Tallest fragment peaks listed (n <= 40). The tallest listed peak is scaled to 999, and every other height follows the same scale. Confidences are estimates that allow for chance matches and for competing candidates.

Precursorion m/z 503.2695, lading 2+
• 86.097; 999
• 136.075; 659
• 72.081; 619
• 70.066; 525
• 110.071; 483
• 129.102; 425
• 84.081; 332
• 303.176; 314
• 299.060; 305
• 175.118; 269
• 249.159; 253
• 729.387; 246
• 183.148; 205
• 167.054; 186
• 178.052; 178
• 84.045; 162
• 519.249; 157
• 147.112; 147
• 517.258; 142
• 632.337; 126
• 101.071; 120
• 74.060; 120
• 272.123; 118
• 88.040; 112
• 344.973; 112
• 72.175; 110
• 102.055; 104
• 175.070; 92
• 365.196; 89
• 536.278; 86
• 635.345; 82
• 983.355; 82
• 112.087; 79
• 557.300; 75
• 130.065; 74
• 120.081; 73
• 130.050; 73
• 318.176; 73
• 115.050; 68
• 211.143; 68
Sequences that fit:
- GDVVVAFNGK - very likely
- LYPLTDQR - long shot
Chemical formula: C45H72N12O14
Matched intensity: 26%
Source protein: Putative periplasmic serine endoprotease DegP-like (htrA, A0A0K2GGK4)
Protein's organism: Nitrospira moscoviensis
Observed mass: 1004.524 Da
Order not shown by the fragments: G1-V3, A6-F7, N8-G9
What each peak is under the best match: imm. V = 72.081 | imm. K-NH3 = 84.081 | imm. D = 88.040 | imm. F = 120.081 | y1-H2O = 129.102 | y1 = 147.112 | b3 = 272.123 | y3 = 318.176 | y5-NH3 = 519.249 | y5 = 536.278 | y6 = 635.345

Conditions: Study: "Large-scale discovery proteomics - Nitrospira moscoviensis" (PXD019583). Sampled organism(s): Nitrospira moscoviensis. Sample details: run type: fraction series; strain: M-1; genome: NZ_CP011801.1; material: cells; medium: NOB mineral salts medium with nitrite; setting: membrane bioreactor, steady state; extract: soluble protein fraction, high pH reversed-phase fractionated; fraction: high pH fraction 3. Protease for the digest: trypsin. The spectra were recorded on Q Exactive.